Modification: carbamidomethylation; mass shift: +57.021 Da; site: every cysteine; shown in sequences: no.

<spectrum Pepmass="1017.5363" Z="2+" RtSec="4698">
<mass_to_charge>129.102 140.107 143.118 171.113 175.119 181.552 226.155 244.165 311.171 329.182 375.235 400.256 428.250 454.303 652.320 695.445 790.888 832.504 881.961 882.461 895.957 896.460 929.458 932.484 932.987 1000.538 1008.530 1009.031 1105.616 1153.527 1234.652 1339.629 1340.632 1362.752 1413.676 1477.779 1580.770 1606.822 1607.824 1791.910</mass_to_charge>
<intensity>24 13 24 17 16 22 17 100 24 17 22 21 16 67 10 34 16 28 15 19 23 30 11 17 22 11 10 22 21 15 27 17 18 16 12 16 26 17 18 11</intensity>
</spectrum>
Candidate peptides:
- GITGVEDKESWHGK(+56.03)PLPK [good]
Modified residues: propionylation on K14; Molecular formula: C92H144N24O28; Error: -0.1 ppm; Bond coverage: 12 of 17; Protein: Transketolase (TKT, P29401); Location: 247-264; Organism: Homo sapiens
Peak annotations:
244.165: y2
454.303: y4
695.445: y6
832.504: y7
1105.616: y9
1234.652: y10
1362.752: y11
1477.779: y12
1606.822: y13
881.961: y15 2+
932.484: y16 2+
171.113: b2
329.182: b4
428.250: b5
929.458: b9
1339.629: b12
1580.770: b14
790.888: b14 2+
895.957: b16 2+
129.102: y1-H2O
226.155: y2-H2O
311.171: b4-H2O
143.118: a2
400.256: a5
1008.530: p-H2O 2+
1009.031: p-NH3 2+
882.461: y15 2+ isotope
896.460: b16 2+ isotope
932.987: y16 2+ isotope
1340.632: b12 isotope
1607.824: y13 isotope

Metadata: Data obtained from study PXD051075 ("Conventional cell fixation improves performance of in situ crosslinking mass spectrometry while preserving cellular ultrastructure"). The study's record names Escherichia coli and Homo sapiens. Experimental condition: strain: A549; material: cells; treatment: no fixation; dose: 1 mM labeling reagent; time: 30 min labeling; medium: Ham's F-12K with 10% FBS. Peptides were generated by digestion with trypsin. Spectra were acquired by HCD fragmentation; the instrument was Orbitrap Eclipse.